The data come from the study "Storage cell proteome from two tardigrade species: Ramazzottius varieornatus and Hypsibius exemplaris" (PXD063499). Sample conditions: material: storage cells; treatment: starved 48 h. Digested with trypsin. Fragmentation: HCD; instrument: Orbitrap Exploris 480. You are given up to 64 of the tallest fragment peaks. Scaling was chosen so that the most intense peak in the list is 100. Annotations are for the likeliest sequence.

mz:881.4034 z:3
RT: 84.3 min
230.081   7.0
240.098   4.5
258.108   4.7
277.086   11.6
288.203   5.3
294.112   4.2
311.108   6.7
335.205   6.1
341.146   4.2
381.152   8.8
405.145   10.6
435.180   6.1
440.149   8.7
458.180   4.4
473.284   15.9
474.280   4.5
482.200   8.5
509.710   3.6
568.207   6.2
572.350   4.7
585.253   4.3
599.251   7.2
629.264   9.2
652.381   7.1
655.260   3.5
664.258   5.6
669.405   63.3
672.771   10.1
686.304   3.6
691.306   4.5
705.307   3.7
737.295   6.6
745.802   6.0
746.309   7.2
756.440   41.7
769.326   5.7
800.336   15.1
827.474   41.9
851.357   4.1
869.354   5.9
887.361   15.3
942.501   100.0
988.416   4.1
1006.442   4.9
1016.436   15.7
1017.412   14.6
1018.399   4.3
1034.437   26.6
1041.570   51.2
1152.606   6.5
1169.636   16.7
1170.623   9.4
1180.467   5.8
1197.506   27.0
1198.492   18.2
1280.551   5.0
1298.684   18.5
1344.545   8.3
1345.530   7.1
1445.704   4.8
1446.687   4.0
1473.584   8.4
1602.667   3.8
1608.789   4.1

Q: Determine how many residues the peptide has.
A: 24 amino acid residues.

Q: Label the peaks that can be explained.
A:
| m/z | ion |
|---|---|
| 288.203 | y2 +LR |
| 473.284 | y4 +GQ |
| 572.350 | y5 +V |
| 669.405 | y6 +P |
| 335.205 | y6^2 |
| 756.440 | y7 +S |
| 827.474 | y8 +A |
| 942.501 | y9 +D |
| 1041.570 | y10 +V |
| 1169.636 | y11 +Q |
| 1298.684 | y12 +E |
| 1445.704 | y13 +M[Oxidation] |
| 1608.789 | y14 +Y |
| 381.152 | b4 |
| 482.200 | b5 +T |
| 629.264 | b6 +F |
| 800.336 | b8 +GN |
| 887.361 | b9 +S |
| 1034.437 | b10 +F |
| 1197.506 | b11 +Y |
| 599.251 | b11^2 |
| 1344.545 | b12 +M[Oxidation] |
| 672.771 | b12^2 |
| 1473.584 | b13 +E |
| 737.295 | b13^2 |
| 652.381 | y6-NH3 |
| 1152.606 | y11-NH3 |
| 869.354 | b9-H2O |
| 435.180 | b9-H2O^2 |
| 1016.436 | b10-H2O |
| 1017.412 | b10-NH3 |
| 1180.467 | b11-NH3 |
| 664.258 | b12-NH3^2 |
| 1006.442 | a10 |
| 240.098 | internal EQ-H2O |
| 258.108 | internal EQ |
| 277.086 | internal M[Oxidation]E |
| 311.108 | internal YM[Oxidation] |
| 405.145 | internal M[Oxidation]EQ |
| 440.149 | internal YM[Oxidation]E |
| 568.207 | internal YM[Oxidation]EQ |

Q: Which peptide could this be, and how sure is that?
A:
  AGHDTFGNSFYM[Oxidation]EQVDASPVGQLR - 0.99

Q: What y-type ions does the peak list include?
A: y2, y4, y5, y6, y7, y8, y9, y10, y11, y12, y13 and y14.